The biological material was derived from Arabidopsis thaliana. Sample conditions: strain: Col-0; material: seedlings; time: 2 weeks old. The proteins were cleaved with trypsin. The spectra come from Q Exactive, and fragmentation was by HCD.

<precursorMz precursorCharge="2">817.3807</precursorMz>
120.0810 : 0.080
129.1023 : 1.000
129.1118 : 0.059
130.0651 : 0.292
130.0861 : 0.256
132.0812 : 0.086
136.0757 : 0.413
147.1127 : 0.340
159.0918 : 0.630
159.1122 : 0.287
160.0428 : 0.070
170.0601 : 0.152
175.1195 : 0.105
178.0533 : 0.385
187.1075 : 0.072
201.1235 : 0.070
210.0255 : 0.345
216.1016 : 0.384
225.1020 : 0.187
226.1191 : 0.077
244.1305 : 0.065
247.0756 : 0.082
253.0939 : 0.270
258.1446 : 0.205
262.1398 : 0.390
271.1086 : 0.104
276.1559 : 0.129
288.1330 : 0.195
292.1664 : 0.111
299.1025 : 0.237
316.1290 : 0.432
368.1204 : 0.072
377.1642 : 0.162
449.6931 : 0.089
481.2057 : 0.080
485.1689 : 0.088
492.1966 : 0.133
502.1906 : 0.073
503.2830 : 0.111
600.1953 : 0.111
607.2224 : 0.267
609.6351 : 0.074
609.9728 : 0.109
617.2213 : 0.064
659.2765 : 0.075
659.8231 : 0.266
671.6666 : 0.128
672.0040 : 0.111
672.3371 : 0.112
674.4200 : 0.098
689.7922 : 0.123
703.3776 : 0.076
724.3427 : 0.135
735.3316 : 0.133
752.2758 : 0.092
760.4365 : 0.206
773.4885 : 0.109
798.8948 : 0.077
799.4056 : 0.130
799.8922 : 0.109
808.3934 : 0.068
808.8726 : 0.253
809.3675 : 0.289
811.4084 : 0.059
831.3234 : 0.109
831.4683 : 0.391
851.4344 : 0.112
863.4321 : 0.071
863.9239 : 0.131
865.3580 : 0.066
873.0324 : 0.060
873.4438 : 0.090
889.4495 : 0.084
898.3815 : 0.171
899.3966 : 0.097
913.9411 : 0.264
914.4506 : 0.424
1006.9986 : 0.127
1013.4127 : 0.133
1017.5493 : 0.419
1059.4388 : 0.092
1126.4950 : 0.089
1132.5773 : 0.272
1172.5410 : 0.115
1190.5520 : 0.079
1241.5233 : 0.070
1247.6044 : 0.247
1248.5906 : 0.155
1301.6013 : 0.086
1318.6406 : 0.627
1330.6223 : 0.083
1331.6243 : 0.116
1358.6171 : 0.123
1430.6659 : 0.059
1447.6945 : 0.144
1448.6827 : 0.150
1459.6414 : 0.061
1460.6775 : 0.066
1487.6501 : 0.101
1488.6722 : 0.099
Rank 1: WEADDWATRGGIEK (75%) or WEADDWATRGGLEK (20%)
These differ only by I and L, which have the same mass.
Ion assignments under the best match: y1-H2O = 129.1023 | y1-NH3 = 130.0861 | y1 = 147.1127 | Imm-W = 159.0918 | y2-H2O = 258.1446 | y2 = 276.1559 | a2 = 288.1330 | b2 = 316.1290 | b4 = 502.1906 | y5 = 503.2830 | b5 = 617.2213 | y12++ = 659.8231 | y13++ = 724.3427 | b13-H2O++ = 735.3316 | y7 = 760.4365 | prec-NH3++ = 808.8726 | prec-NH3++ M+1 = 809.3675 | y8 = 831.4683 | y9 = 1017.5493 | y10 = 1132.5773 | y11 = 1247.6044 | y12-NH3 = 1301.6013 | y12 = 1318.6406 | a12 = 1330.6223 | a12 M+1 = 1331.6243 | b12 = 1358.6171 | y13-NH3 = 1430.6659 | y13 = 1447.6945 | b13 = 1487.6501